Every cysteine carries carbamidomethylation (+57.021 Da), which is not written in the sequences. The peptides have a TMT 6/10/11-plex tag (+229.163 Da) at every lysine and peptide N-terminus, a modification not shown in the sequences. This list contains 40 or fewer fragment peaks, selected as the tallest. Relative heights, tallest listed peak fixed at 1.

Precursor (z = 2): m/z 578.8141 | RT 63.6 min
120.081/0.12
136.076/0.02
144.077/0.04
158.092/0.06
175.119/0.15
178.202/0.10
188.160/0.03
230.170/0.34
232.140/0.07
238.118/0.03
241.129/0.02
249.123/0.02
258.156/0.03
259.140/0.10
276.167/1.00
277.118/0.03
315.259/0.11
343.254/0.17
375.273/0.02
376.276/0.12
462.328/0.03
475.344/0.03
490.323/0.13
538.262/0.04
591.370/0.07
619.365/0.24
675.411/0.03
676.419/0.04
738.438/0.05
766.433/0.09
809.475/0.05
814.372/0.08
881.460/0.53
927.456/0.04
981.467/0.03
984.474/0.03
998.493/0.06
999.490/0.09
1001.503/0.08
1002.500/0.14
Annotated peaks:
y1	175.12
y2	276.17
y4	538.26
y6	814.37
b1	343.25
b2	490.32
b3	619.37
b4	766.43
b5	881.46
y1-NH3	158.09
y2-H2O	258.16
y2-NH3	259.14
a1	315.26
a2	462.33
a3	591.37
a4	738.44
int FE-CO	249.12
int FE	277.12
F immonium	120.08
cleaved tag	230.17
First choice: LFEFDTR
Conf.: high, 99%
Alternative assignments: nothing close
Formula: C51[13C]4H82N11[15N]O15; Precursor mass error: +0.8 ppm; Explained intensity: 76%; Cleavages seen: 6 of 6; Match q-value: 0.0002; Protein: WD repeat domain phosphoinositide-interacting protein 4 (Wdr45, Q91VM3); Residues the ladder does not order: none

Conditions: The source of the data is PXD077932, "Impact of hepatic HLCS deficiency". The origin of the sample is Mus musculus. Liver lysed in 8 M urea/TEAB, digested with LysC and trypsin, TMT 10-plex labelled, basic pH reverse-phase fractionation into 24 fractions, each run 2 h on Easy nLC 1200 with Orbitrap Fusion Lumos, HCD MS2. Experimental condition: run type: fraction series; material: liver; genotype: Hlcs floxed; time: 24 h fasted; tmt mix: eGFP-injected control and iCre-injected Hlcs liver knockout; fraction: 6. Protease: trypsin. Instrument used: Orbitrap Fusion Lumos. Fragmentation used: HCD.